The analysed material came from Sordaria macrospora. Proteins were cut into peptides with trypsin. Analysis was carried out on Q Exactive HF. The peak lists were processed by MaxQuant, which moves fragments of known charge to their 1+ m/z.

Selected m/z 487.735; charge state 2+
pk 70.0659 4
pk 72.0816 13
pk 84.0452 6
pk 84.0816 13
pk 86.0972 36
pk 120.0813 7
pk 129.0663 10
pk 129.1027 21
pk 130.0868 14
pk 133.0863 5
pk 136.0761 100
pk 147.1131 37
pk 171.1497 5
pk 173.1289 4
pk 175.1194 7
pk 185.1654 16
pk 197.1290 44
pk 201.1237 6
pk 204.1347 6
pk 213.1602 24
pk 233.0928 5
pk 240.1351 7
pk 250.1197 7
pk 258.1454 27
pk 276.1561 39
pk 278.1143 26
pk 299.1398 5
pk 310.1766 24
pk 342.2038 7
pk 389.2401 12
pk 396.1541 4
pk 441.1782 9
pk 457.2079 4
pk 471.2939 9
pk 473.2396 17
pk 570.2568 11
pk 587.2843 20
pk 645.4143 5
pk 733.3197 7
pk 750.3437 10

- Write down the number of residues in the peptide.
  Residues: 7.

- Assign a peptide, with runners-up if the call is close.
  [Gln->pyro-Glu]-QIYNYYK (almost certain)

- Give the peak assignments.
  136.0761 is imm. Y, 197.1290 is a2, 147.1131 is y1, 86.0972 is imm. L/I, 278.1143 is internal YN, 310.1766 is y2, 129.1027 is y1-H2O, 587.2843 is y4, 473.2396 is y3, 130.0868 is y1-NH3, 84.0816 is imm. K-NH3, 570.2568 is y4-NH3, 750.3437 is y5, 441.1782 is internal YNY, 733.3197 is y5-NH3, 250.1197 is internal YN-CO, 84.0452 is a1

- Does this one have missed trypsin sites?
  It has none.

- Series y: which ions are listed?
  y1, y2, y3, y4 and y5.